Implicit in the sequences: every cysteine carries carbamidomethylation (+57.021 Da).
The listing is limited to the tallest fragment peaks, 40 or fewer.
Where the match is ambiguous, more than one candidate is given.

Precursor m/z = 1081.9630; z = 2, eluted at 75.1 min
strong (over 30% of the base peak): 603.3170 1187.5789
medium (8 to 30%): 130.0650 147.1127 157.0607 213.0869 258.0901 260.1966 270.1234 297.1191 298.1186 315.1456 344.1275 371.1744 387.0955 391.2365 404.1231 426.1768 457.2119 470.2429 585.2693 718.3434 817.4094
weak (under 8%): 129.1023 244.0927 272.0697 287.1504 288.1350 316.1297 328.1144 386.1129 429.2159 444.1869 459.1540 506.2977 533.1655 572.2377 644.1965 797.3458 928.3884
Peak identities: 147.1127 -> y1 +K, 260.1966 -> y2 +I, 391.2365 -> y3 +M, 603.3170 -> y5 +PD, 718.3434 -> y6 +D, 817.4094 -> y7 +V, 1187.5789 -> y10 +PCL, 316.1297 -> b2 +Q(deam)W, 444.1869 -> b3 +Q, 129.1023 -> y1-H2O, 298.1186 -> b2-H2O, 426.1768 -> b3-H2O, 288.1350 -> a2, 213.0869 -> DP internal, 244.0927 -> DQ internal, 258.0901 -> PC internal, 287.1504 -> WQ-CO internal, 315.1456 -> WQ internal, 328.1144 -> DPD internal, 344.1275 -> PDM internal, 371.1744 -> PCL internal, 404.1231 -> QCD internal, 457.2119 -> PDMI internal, 459.1540 -> DPDM internal, 470.2429 -> PCLV internal, 533.1655 -> CDQE internal, 585.2693 -> PCLVD internal
Likeliest peptide: Q(deam)WQCDQEPCLVDPDMIK
Confidence in the match: highly likely
Lower-ranked matches: QWQ(deam)CDQEPCLVDPDMIK, less likely
Mods: deamidation on Q1
Chemical formula: C91H139N23O32S3
Calculated mass: 2161.9119 Da
Bond coverage: 9 of 16
Source protein: Tubulointerstitial nephritis antigen-like (TINAGL1, Q9GZM7)
Location: 132-148
Protein's organism: Homo sapiens
Precursor neutral mass: 2161.911 Da

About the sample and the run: This one is from Homo sapiens. Recorded for this sample: clinical group: histologically normal; time: adult; material: gallbladder; extract: basic reversed-phase peptide fractionation; method: basic reversed-phase fractionation, LTQ Orbitrap Elite; fraction: 01. Cleavage enzyme: trypsin. The data were collected using HCD fragmentation.